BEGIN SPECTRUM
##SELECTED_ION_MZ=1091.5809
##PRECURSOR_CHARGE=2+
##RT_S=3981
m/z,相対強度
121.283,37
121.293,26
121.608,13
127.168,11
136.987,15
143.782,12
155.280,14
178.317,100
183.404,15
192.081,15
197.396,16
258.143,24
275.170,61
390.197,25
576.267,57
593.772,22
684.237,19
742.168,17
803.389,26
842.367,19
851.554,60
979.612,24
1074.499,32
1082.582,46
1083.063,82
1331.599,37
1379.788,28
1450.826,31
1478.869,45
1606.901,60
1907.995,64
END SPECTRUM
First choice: RAGLLNLIGAAGSANVQGEDQK (probable)
PTMs: none
Formula: C91H156N30O32
Error: -1.3 ppm
Matched intensity: 63%
Backbone bonds with an ion: 7 of 21
Measured neutral mass: 2181.147 Da
Residues the ladder does not order: R1-I8, G9-A10, A11-N15, G18-E19, Q21-K22
Peak annotations: {"1083.063": "prec-NH3++", "1907.995": "b20+", "275.170": "y2+", "851.554": "b8+", "1606.901": "b17+", "576.267": "y5+", "1082.582": "prec-H2O++", "1478.869": "b16+", "1331.599": "y14+", "1379.788": "b15+", "803.389": "y7+", "390.197": "y3+", "979.612": "b10+", "258.143": "y2-NH3+", "593.772": "y12-NH3++"}

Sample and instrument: Organisms in this study: Yarrowia lipolytica and Rhodotorula toruloides. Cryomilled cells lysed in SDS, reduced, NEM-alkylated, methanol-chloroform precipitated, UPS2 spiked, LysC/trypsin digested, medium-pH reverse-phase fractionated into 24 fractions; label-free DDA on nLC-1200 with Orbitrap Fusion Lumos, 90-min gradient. Enzyme used for proteolysis: trypsin. Ion dissociation was performed by HCD.